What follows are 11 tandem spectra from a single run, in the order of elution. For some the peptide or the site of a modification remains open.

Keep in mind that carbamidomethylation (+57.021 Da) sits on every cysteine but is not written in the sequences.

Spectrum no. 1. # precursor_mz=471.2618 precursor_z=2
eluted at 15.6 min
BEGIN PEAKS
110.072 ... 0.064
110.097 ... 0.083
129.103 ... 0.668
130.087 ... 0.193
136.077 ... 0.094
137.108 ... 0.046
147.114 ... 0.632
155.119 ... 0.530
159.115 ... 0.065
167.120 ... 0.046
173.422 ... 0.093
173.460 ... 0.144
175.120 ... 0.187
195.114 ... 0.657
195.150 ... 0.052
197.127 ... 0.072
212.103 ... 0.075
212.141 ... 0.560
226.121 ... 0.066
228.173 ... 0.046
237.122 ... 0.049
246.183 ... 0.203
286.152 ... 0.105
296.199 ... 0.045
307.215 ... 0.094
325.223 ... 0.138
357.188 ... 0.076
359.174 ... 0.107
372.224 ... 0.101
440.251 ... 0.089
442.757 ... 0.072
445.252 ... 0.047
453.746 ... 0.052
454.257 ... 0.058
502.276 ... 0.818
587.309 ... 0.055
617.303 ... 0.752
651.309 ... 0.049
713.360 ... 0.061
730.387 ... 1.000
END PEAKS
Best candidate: (+26.02)-GKLDGAAQR (high, 85%)
PTMs: an acetaldehyde adduct on the N-terminus; Precursor mass error: +0.0 ppm; Intensity explained: 55%; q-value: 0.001; Organism: Fusobacterium nucleatum; Neutral mass: 940.509 Da
Peak assignments:
| m/z | ion |
|---|---|
| 175.120 | y_1+ |
| 445.252 | y_4+ |
| 502.276 | y_5+ |
| 617.303 | y_6+ |
| 730.387 | y_7+ |
| 212.141 | b_2+ |
| 325.223 | b_3+ |
| 440.251 | b_4+ |
| 286.152 | y_2-NH3+ |
| 357.188 | y_3-NH3+ |
| 713.360 | y_7-NH3+ |
| 195.114 | b_2-NH3+ |
| 307.215 | b_3-H2O+ |

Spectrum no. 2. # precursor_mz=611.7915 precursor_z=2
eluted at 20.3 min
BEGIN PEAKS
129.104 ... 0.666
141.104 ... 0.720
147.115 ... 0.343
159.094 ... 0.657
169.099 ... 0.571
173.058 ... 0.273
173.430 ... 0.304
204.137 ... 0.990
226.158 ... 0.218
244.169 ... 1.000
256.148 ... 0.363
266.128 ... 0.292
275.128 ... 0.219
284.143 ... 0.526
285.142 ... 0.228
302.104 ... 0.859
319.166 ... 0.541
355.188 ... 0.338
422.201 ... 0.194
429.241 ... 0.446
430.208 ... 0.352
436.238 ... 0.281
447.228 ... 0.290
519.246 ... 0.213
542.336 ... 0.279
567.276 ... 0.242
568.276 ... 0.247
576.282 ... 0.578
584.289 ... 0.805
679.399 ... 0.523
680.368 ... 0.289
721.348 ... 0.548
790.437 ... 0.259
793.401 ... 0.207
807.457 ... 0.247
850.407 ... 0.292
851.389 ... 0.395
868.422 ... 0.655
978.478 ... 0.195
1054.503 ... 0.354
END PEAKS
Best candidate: APWFHHQN(+0.98)GK (very high, 98%)
PTMs: deamidation on N8; Formula: C57H75N17O14; Precursor mass error: +0.4 ppm; Intensity explained: 63%; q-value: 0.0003; Organism: Fusobacterium nucleatum; Neutral mass: 1221.568 Da
Peak assignments:
| m/z | ion |
|---|---|
| 147.115 | y_1+ |
| 204.137 | y_2+ |
| 319.166 | y_3+ |
| 447.228 | y_4+ |
| 584.289 | y_5+ |
| 721.348 | y_6+ |
| 868.422 | y_7+ |
| 1054.503 | y_8+ |
| 576.282 | y_9++ |
| 169.099 | b_2+ |
| 355.188 | b_3+ |
| 129.104 | y_1-H2O+ |
| 851.389 | y_7-NH3+ |
| 519.246 | y_8-NH3++ |
| 141.104 | a_2+ |
| 173.058 | internal N(+0.98)G |
| 256.148 | internal PW-CO |
| 266.128 | internal HQ |
| 275.128 | internal HH |
| 284.143 | internal PW |
| 422.201 | internal FHH |
| 568.276 | internal PWFH |
| 159.094 | W immonium |

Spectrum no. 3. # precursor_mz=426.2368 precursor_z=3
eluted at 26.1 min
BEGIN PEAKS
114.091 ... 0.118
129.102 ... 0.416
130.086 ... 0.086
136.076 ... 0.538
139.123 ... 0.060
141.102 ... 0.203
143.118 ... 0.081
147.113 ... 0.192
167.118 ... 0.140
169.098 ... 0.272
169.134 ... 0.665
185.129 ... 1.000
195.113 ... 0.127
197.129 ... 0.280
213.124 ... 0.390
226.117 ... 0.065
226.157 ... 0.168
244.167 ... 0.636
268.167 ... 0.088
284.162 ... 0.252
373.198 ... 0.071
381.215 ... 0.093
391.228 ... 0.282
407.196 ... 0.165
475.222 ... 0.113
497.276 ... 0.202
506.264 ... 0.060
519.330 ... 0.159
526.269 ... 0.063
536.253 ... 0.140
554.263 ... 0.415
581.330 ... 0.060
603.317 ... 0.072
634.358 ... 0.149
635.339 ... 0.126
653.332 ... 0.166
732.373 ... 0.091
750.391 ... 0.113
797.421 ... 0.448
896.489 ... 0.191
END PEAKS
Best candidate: (+42.01)-AVAPVYDKFPK (high, 85%)
PTMs: acetylation on the N-terminus; Formula: C62H93N13O16; Precursor mass error: +1.8 ppm; Intensity explained: 82%; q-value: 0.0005; Organism: Fusobacterium nucleatum; Neutral mass: 1275.689 Da
Peak assignments:
| m/z | ion |
|---|---|
| 147.113 | y_1+ |
| 244.167 | y_2+ |
| 519.330 | y_4+ |
| 634.358 | y_5+ |
| 797.421 | y_6+ |
| 896.489 | y_7+ |
| 497.276 | y_8++ |
| 213.124 | b_2+ |
| 284.162 | b_3+ |
| 381.215 | b_4+ |
| 129.102 | y_1-H2O+ |
| 130.086 | y_1-NH3+ |
| 226.157 | y_2-H2O+ |
| 195.113 | b_2-H2O+ |
| 185.129 | a_2+ |
| 141.102 | internal AP-CO |
| 169.098 | internal AP |
| 169.134 | internal PV-CO |
| 197.129 | internal PV |
| 268.167 | internal VAP |
| 407.196 | internal YDK |
| 475.222 | internal PVYD |
| 506.264 | internal VYDK |
| 554.263 | internal YDKF |
| 603.317 | internal PVYDK |
| 136.076 | Y immonium |

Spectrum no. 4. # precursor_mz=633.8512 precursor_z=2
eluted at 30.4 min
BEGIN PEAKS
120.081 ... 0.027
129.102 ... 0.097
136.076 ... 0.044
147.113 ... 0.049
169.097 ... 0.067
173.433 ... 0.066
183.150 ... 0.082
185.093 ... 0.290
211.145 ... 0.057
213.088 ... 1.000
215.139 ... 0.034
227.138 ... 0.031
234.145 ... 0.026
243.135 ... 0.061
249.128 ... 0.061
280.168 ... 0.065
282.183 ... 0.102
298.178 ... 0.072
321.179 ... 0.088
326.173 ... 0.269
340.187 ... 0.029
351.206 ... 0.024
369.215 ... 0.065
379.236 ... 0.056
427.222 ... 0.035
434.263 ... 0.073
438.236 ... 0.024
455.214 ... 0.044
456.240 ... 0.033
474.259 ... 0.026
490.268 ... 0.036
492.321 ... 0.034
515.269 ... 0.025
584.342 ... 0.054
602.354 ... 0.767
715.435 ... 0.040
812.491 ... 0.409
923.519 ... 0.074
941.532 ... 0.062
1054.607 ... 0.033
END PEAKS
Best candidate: (+26.02)-ADIEPIPALSSK (high, 85%)
PTMs: an acetaldehyde adduct on the N-terminus; Precursor mass error: +0.9 ppm; Intensity explained: 90%; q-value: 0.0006; Organism: Fusobacterium nucleatum; Neutral mass: 1265.688 Da
Peak assignments:
| m/z | ion |
|---|---|
| 147.113 | y_1+ |
| 234.145 | y_2+ |
| 321.179 | y_3+ |
| 434.263 | y_4+ |
| 602.354 | y_6+ |
| 715.435 | y_7+ |
| 812.491 | y_8+ |
| 941.532 | y_9+ |
| 1054.607 | y_10+ |
| 213.088 | b_2+ |
| 326.173 | b_3+ |
| 455.214 | b_4+ |
| 129.102 | y_1-H2O+ |
| 584.342 | y_6-H2O+ |
| 923.519 | y_9-H2O+ |
| 185.093 | a_2+ |
| 298.178 | a_3+ |
| 427.222 | a_4+ |
| 169.097 | internal PA |
| 183.150 | internal PI-CO |
| 211.145 | internal PI |
| 215.139 | internal IE-CO |
| 243.135 | internal IE |
| 282.183 | internal IPA |
| 340.187 | internal IEP |
| 369.215 | internal PALS |
| 379.236 | internal PIPA |
| 492.321 | internal PIPAL |

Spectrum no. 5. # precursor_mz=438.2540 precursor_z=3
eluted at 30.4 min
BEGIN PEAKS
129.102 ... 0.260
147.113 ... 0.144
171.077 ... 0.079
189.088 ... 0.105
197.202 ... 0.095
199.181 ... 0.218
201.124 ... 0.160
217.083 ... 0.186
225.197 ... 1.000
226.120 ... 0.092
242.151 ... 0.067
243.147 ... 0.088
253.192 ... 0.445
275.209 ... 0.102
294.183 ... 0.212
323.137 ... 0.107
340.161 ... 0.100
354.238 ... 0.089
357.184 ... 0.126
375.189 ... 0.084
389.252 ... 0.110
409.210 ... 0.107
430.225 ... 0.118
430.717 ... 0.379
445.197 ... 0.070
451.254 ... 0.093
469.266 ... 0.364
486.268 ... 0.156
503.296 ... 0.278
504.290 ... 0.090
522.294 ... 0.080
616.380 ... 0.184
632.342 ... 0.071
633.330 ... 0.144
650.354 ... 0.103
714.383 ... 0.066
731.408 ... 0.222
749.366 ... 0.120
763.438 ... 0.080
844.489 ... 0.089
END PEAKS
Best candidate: (+26.02)-IITDLDLNNKK (low, 45%) / (+26.02)-LITDLDLNNKK (low, 45%)
Neutral mass: 1311.740 Da
Peak assignments (first sequence):
| m/z | ion |
|---|---|
| 147.113 | y_1+ |
| 275.209 | y_2+ |
| 389.252 | y_3+ |
| 503.296 | y_4+ |
| 616.380 | y_5+ |
| 731.408 | y_6+ |
| 844.489 | y_7+ |
| 253.192 | b_2+ |
| 354.238 | b_3+ |
| 469.266 | b_4+ |
| 129.102 | y_1-H2O+ |
| 486.268 | y_4-NH3+ |
| 714.383 | y_6-NH3+ |
| 451.254 | b_4-H2O+ |
| 225.197 | a_2+ |
| 189.088 | internal TD-CO |
| 217.083 | internal TD |
| 243.147 | internal NK |
| 445.197 | internal TDLD |

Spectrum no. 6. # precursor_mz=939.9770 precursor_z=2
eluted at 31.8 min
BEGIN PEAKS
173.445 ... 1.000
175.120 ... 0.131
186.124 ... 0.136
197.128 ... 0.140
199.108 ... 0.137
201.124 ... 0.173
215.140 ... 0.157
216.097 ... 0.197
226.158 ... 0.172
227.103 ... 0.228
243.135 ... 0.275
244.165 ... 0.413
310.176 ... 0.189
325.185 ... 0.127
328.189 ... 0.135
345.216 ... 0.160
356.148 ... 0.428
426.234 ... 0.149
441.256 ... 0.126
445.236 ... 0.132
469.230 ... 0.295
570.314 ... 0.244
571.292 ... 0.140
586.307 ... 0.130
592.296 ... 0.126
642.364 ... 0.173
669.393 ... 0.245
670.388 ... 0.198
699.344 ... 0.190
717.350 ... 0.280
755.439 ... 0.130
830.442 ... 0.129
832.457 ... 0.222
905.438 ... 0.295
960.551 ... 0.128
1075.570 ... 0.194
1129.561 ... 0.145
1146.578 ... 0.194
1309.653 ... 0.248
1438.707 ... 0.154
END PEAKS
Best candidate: (+26.02)-LSTLEYQITQEAATER (very low, 30%)
Neutral mass: 1877.939 Da
Peak assignments:
| m/z | ion |
|---|---|
| 175.120 | y_1+ |
| 905.438 | y_8+ |
| 1146.578 | y_10+ |
| 1309.653 | y_11+ |
| 1438.707 | y_12+ |
| 328.189 | b_3+ |
| 570.314 | b_5+ |
| 1075.570 | b_9+ |
| 1129.561 | y_10-NH3+ |
| 310.176 | b_3-H2O+ |

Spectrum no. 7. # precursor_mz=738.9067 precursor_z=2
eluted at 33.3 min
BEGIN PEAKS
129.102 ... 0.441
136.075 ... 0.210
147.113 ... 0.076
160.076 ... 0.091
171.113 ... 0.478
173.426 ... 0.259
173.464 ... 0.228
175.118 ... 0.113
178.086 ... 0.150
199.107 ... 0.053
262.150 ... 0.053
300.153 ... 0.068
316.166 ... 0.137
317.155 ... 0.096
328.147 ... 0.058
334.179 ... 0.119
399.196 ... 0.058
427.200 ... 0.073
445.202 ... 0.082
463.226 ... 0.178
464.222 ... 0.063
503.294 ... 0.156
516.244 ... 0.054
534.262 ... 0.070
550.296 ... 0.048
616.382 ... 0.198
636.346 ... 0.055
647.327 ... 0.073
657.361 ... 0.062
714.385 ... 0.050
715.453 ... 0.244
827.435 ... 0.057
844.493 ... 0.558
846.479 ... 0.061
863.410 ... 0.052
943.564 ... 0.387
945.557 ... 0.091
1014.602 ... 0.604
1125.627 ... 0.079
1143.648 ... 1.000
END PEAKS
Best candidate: (+42.01)-YKEAVEVLLQSR (moderate, 80%) / YK(+42.01)EAVEVLLQSR (very low, 10%)
Organism: Fusobacterium nucleatum; Neutral mass: 1475.799 Da
Peak assignments (first sequence):
| m/z | ion |
|---|---|
| 175.118 | y_1+ |
| 262.150 | y_2+ |
| 503.294 | y_4+ |
| 616.382 | y_5+ |
| 715.453 | y_6+ |
| 844.493 | y_7+ |
| 943.564 | y_8+ |
| 1014.602 | y_9+ |
| 1143.648 | y_10+ |
| 334.179 | b_2+ |
| 463.226 | b_3+ |
| 534.262 | b_4+ |
| 1125.627 | y_10-H2O+ |
| 316.166 | b_2-H2O+ |
| 317.155 | b_2-NH3+ |
| 516.244 | b_4-H2O+ |
| 178.086 | a_1+ |
| 171.113 | internal AV |
| 136.075 | Y immonium |

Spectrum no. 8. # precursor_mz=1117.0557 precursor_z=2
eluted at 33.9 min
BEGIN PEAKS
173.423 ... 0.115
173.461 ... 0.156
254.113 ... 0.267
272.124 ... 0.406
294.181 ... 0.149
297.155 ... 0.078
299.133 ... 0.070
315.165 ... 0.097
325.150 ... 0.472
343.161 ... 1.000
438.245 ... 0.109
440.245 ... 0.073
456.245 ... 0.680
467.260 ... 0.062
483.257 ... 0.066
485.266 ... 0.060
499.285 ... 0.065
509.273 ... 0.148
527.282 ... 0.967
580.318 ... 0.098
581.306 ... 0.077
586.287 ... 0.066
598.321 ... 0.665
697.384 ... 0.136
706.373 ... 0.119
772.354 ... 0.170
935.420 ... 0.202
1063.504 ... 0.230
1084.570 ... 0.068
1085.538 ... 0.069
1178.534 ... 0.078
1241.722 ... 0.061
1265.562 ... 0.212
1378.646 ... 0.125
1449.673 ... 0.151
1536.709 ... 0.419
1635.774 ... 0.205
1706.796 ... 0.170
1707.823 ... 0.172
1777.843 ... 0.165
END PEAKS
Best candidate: (+26.02)-SGTALAAVSALSDKYGEEYFK (high, 90%)
PTMs: an acetaldehyde adduct on the N-terminus; Precursor mass error: +0.8 ppm; Intensity explained: 84%; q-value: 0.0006; Organism: Fusobacterium nucleatum; Neutral mass: 2232.097 Da
Peak assignments:
| m/z | ion |
|---|---|
| 294.181 | y_2+ |
| 586.287 | y_4+ |
| 772.354 | y_6+ |
| 935.420 | y_7+ |
| 1063.504 | y_8+ |
| 1178.534 | y_9+ |
| 1265.562 | y_10+ |
| 1378.646 | y_11+ |
| 1449.673 | y_12+ |
| 1536.709 | y_13+ |
| 1635.774 | y_14+ |
| 1706.796 | y_15+ |
| 1777.843 | y_16+ |
| 272.124 | b_3+ |
| 343.161 | b_4+ |
| 456.245 | b_5+ |
| 527.282 | b_6+ |
| 598.321 | b_7+ |
| 697.384 | b_8+ |
| 254.113 | b_3-H2O+ |
| 325.150 | b_4-H2O+ |
| 509.273 | b_6-H2O+ |
| 580.318 | b_7-H2O+ |
| 315.165 | a_4+ |
| 499.285 | a_6+ |

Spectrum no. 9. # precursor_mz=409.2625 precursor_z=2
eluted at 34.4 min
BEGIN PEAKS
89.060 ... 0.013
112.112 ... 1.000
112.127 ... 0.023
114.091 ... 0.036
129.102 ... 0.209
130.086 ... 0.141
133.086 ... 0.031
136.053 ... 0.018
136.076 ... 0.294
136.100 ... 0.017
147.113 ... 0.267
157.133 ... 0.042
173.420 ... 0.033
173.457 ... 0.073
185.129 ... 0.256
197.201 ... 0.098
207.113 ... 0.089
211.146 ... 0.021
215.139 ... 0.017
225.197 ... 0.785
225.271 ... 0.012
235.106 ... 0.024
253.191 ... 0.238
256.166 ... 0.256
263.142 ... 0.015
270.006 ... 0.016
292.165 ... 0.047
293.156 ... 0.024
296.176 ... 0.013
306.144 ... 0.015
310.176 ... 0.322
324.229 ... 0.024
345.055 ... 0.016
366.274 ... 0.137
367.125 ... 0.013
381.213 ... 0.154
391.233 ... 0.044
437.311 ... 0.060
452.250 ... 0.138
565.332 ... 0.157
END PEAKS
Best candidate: (+26.02)-IILAAYK (high, 90%)
PTMs: an acetaldehyde adduct on the N-terminus; Precursor mass error: -0.6 ppm; Intensity explained: 89%; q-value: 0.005; Organism: Fusobacterium nucleatum; Neutral mass: 816.510 Da
Peak assignments:
| m/z | ion |
|---|---|
| 147.113 | y_1+ |
| 310.176 | y_2+ |
| 381.213 | y_3+ |
| 452.250 | y_4+ |
| 565.332 | y_5+ |
| 253.191 | b_2+ |
| 366.274 | b_3+ |
| 437.311 | b_4+ |
| 129.102 | y_1-H2O+ |
| 130.086 | y_1-NH3+ |
| 292.165 | y_2-H2O+ |
| 112.112 | a_1+ |
| 225.197 | a_2+ |
| 157.133 | internal LA-CO |
| 185.129 | internal LA |
| 207.113 | internal AY-CO |
| 235.106 | internal AY |
| 256.166 | internal LAA |
| 306.144 | internal AAY |
| 136.076 | Y immonium |

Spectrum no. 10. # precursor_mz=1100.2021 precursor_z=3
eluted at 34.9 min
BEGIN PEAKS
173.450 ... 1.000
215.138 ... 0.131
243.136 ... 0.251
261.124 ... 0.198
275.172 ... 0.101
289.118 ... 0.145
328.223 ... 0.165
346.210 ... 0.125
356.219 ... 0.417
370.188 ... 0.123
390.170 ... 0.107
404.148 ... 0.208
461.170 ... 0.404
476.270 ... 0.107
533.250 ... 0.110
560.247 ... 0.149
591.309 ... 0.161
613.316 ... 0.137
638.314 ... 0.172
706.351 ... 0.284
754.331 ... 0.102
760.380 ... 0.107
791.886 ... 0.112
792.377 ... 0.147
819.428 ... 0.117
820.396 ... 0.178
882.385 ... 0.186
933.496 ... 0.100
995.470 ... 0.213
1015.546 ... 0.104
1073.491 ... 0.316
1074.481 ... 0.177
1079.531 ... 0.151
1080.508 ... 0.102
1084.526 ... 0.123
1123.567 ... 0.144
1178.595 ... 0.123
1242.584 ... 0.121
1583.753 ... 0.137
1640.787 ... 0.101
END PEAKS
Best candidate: (+27.99)-TIIQEEFDKGALDNLTETEKLEDEYAQK (very low, 30%)
Neutral mass: 3297.584 Da
Peak assignments:
| m/z | ion |
|---|---|
| 275.172 | y_2+ |
| 346.210 | y_3+ |
| 638.314 | y_5+ |
| 882.385 | y_7+ |
| 995.470 | y_8+ |
| 1123.567 | y_9+ |
| 1583.753 | y_13+ |
| 792.377 | y_13++ |
| 243.136 | b_2+ |
| 356.219 | b_3+ |
| 613.316 | b_5+ |
| 215.138 | a_2+ |
| 328.223 | a_3+ |

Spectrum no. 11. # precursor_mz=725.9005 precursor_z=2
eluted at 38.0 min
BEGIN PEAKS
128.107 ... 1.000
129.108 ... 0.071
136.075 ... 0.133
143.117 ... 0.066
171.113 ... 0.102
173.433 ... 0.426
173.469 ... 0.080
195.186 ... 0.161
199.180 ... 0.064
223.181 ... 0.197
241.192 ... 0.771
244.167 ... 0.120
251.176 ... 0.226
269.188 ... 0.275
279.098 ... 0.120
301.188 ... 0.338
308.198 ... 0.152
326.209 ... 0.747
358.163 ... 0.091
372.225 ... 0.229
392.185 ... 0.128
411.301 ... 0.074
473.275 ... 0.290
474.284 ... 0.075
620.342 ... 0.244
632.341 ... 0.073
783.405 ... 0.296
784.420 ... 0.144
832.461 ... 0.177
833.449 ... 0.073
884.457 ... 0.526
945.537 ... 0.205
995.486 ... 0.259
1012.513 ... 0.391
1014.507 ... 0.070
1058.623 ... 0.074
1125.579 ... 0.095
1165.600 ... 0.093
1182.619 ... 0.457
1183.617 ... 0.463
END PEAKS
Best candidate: YDIIISLLNETR with an M+1 precursor (moderate, 65%)
Neutral mass: 1449.786 Da (M+1 peak)
Peak assignments:
| m/z | ion |
|---|---|
| 632.341 | y_5+ |
| 832.461 | y_7+ |
| 945.537 | y_8+ |
| 473.275 | y_8++ |
| 1058.623 | y_9+ |
| 279.098 | b_2+ |
| 392.185 | b_3+ |
| 136.075 | Y immonium |

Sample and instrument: The specimen is from Fusobacterium nucleatum subsp. nucleatum ATCC 23726. Experimental condition: strain: ATCC 23726. The proteins were cleaved with trypsin. MS2 spectra: HCD, acquired on Orbitrap Fusion.